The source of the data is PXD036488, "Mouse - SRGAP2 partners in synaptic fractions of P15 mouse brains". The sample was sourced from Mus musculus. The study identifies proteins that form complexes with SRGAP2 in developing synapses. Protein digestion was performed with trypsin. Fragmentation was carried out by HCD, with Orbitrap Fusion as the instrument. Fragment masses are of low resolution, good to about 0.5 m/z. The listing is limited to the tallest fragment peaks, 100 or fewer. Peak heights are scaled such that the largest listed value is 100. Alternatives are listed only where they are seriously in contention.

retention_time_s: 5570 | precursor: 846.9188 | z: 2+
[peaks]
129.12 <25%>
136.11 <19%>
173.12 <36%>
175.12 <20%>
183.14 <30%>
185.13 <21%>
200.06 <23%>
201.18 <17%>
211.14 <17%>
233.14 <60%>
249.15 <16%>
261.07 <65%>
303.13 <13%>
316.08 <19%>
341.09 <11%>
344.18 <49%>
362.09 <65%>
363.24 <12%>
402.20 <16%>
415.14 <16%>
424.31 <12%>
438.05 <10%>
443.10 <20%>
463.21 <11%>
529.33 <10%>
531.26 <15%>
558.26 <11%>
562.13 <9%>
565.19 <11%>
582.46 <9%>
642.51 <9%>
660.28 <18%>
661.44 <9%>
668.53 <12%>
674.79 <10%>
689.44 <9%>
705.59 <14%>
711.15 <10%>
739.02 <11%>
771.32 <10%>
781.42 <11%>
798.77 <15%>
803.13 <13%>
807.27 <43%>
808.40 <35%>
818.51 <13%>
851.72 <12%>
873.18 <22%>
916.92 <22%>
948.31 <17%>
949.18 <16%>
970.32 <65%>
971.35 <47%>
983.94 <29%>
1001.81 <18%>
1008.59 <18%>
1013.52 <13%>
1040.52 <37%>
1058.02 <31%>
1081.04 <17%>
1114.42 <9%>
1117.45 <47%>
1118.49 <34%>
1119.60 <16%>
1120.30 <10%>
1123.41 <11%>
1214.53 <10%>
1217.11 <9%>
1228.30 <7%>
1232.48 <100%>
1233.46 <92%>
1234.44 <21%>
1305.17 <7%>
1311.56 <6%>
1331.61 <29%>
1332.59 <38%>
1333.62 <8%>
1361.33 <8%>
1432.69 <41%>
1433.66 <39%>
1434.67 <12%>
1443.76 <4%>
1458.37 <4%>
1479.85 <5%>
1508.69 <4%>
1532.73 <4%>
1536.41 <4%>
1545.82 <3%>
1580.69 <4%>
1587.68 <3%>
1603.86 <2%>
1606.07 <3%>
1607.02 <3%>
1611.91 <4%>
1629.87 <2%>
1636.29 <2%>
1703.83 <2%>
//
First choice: LFTVDFYFEEVQR, probability 0.99
PTMs: none; Formula: C81H113N17O23; Bond coverage: 11 of 12; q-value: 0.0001; Species: Mus musculus; Order not shown by the fragments: L1-F2
Fragment assignments:
m/z 1232.48: y9
m/z 1233.46: y9 isotope
m/z 261.07: b2
m/z 362.09: b3
m/z 970.32: y7
m/z 233.14: a2
m/z 344.18: b3-H2O
m/z 971.35: y7 isotope
m/z 1117.45: y8
m/z 807.27: y6
m/z 1432.69: y11
m/z 1433.66: y11 isotope
m/z 1118.49: y8 isotope
m/z 1331.61: y10
m/z 175.12: y1
m/z 443.10: b4-H2O
m/z 136.11: Y immonium
m/z 660.28: y5
m/z 402.20: y3
m/z 531.26: y4
m/z 303.13: y2
m/z 363.24: b3 isotope
m/z 558.26: b5-H2O
m/z 781.42: y12-H2O^2
m/z 661.44: y5 isotope